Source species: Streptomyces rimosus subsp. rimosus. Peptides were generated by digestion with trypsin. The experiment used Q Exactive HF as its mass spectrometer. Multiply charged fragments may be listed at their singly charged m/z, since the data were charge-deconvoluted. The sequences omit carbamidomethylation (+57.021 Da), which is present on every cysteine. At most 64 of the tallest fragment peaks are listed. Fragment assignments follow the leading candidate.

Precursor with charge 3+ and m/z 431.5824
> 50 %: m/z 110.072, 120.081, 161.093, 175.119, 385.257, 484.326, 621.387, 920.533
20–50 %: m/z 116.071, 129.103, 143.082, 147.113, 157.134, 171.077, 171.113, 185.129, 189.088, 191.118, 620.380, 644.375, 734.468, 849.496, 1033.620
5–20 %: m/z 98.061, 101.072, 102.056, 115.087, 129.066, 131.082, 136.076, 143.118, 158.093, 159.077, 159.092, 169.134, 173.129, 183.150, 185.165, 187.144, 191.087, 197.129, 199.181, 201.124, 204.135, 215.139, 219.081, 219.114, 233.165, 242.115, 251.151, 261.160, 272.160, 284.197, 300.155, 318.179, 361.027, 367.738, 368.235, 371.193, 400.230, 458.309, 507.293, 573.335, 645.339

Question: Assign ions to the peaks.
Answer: 175.119 -> y1 +R; 385.257 -> y3 +PI; 484.326 -> y4 +V; 621.387 -> y5 +H; 734.468 -> y6 +L; 367.738 -> y6²⁺; 849.496 -> y7 +D; 920.533 -> y8 +A; 1033.620 -> y9 +L; 189.088 -> b2 +TS; 158.093 -> y1-NH3; 171.077 -> b2-H2O; 242.115 -> b3-H2O; 161.093 -> a2; 131.082 -> internal-SA-CO; 157.134 -> internal-AL-CO; 159.077 -> internal-SA; 169.134 -> internal-VP-CO; 185.129 -> internal-AL; 197.129 -> internal-VP; 251.151 -> internal-LH; 272.160 -> internal-SAL; 300.155 -> internal-LAD; 371.193 -> internal-ALAD; 110.072 -> H immonium

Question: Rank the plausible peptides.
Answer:
#1 TSALADLHVPIR [0.99]